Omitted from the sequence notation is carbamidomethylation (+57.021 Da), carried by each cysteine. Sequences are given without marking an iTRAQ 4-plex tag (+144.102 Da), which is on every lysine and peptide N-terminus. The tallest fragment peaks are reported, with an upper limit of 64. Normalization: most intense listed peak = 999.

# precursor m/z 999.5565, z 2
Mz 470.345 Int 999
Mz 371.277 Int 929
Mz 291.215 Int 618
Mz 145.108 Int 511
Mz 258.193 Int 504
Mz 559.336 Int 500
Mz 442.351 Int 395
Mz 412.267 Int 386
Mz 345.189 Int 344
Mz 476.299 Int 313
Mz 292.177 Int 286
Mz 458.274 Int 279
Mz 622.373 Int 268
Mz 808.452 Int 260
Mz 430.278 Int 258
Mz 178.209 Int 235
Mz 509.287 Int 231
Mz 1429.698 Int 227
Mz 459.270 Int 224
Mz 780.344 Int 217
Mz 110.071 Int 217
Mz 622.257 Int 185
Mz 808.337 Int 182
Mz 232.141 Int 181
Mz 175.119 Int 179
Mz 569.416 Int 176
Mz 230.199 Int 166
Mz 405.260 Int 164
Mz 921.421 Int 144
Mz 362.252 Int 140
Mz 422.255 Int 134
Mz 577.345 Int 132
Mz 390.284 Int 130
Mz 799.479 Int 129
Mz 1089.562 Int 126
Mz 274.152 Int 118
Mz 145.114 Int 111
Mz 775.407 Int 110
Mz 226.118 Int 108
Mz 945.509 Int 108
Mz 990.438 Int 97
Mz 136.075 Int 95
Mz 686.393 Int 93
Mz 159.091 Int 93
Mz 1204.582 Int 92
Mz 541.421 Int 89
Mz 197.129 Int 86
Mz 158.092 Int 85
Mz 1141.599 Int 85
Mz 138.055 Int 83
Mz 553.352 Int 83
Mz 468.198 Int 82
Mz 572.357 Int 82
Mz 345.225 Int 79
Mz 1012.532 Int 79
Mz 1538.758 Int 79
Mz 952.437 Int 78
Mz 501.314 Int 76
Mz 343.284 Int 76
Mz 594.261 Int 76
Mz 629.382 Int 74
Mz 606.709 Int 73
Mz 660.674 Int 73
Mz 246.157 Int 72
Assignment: LLVVPQDGSHWLSMK 99%
Precursor mass error: -1.4 ppm; Share of listed intensity explained: 52%; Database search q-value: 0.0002; Neutral mass: 1997.098 Da; Order taken from the database: P5-Q6, G8-S9
Marked peaks: imm(H) at 110.071 | intact tag at 145.108 | imm(W) at 159.091 | int. VP at 197.129 | int. PQ at 226.118 | a(1) at 230.199 | b(1) at 258.193 | y(1) at 291.215 | a(2) at 343.284 | b(2) at 371.277 | y(2) at 422.255 | a(3) at 442.351 | int. GSHW at 468.198 | b(3) at 470.345 | y(3) at 509.287 | a(4) at 541.421 | b(4) at 569.416 | int. PQDGSH at 622.257 | y(4) at 622.373 | y(5) at 808.452 | y(6) at 945.509 | y(8) at 1089.562 | y(9) at 1204.582 | y(11) at 1429.698

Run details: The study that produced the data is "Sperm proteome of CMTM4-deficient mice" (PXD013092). The sample originates from Mus musculus. The sample: material: sperm; itraq mix: Cmtm4 knockout and wild type. Proteins were cut into peptides with trypsin. The mass spectrometer used for acquisition was Q Exactive.